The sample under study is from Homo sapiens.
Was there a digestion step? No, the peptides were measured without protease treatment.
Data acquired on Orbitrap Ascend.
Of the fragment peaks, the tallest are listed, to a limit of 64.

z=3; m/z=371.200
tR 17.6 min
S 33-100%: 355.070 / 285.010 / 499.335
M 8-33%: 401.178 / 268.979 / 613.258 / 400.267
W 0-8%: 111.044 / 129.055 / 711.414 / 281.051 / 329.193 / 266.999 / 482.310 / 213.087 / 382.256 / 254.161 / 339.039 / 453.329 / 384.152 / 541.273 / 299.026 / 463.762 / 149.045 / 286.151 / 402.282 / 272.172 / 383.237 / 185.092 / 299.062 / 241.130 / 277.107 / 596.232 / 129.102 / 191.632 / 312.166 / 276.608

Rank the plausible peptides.
REDPDPRKV (99%)

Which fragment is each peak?
b2 at 286.151 | PRK internal at 382.256 | b3-NH3 at 384.152 | b3 at 401.178 | y3 at 402.282 | y4-NH3 at 482.310 | y4 at 499.335 | b5-NH3 at 596.232 | b5 at 613.258 | y6 at 711.414

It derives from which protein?
Aspartate aminotransferase, cytoplasmic (GOT1, P17174), residues 26 to 34.